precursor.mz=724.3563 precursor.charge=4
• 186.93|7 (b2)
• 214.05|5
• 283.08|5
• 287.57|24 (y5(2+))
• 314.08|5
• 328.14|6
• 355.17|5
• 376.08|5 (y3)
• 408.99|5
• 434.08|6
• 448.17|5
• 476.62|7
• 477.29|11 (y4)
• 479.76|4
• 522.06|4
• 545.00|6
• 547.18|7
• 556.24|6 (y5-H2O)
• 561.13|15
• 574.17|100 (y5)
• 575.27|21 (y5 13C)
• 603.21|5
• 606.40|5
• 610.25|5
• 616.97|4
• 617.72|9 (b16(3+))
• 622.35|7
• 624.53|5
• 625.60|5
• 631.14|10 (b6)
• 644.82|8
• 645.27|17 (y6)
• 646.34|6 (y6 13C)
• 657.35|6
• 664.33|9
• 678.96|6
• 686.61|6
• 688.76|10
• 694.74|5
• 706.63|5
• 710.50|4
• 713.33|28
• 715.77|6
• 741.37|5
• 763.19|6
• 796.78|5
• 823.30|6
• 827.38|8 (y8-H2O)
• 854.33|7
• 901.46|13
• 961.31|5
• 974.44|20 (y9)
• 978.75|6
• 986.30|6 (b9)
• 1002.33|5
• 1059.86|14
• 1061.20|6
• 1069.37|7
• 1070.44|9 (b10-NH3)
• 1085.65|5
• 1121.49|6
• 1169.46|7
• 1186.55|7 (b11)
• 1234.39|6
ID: ADSDELKNLTVEYDKQAESLAPTSNR
Probability: 99%
Formula: C121H196N34O48
Calculated monoisotopic mass: 2893.3941 Da
Mass error: +0.7 ppm
Matched intensity: 45%
Bonds covered: 10 of 25
Organism: Cupriavidus necator
Precursor neutral mass: 2893.396 Da
Order not fixed by the main ion series: A1-D2, S3-L6, K7-L9, T10-V11, E12-Q16, E18-L20, S24-R26

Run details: Material from Cupriavidus necator H16 was analysed. Protein digestion was performed with trypsin. The measurements were made on Orbitrap Fusion Lumos. Expect fragment mass errors of up to 0.5 m/z.